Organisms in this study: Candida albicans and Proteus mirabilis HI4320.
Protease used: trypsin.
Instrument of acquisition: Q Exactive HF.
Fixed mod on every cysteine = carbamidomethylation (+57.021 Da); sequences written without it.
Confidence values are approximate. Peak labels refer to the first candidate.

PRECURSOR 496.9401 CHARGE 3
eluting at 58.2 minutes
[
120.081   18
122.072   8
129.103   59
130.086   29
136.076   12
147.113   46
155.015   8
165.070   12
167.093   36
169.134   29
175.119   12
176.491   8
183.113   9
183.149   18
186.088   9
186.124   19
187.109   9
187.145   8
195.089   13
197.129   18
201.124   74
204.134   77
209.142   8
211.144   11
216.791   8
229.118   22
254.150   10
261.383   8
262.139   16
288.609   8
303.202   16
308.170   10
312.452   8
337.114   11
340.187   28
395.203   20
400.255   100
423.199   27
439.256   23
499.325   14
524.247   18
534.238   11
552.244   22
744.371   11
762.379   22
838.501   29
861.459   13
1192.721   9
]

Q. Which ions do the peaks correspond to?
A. y1 = 147.11; y2 = 204.13; y3 = 303.20; y4 = 400.26; y5 = 499.33; y8 = 838.50; b2 = 229.12; y1-H2O = 129.10; y1-NH3 = 130.09; y2-H2O = 186.12; y2-NH3 = 187.11; a2 = 201.12; internal-GH-CO = 167.09; internal-VP-CO = 169.13; internal-PI-CO = 183.15; internal-GH = 195.09; internal-VP = 197.13; internal-PI = 211.14; internal-PVG = 254.15; internal-LGH = 308.17; internal-PIE = 340.19; internal-DLGH = 423.20; internal-PIEV = 439.26

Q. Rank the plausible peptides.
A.
  VEDLGHPIEVPVGK (99%)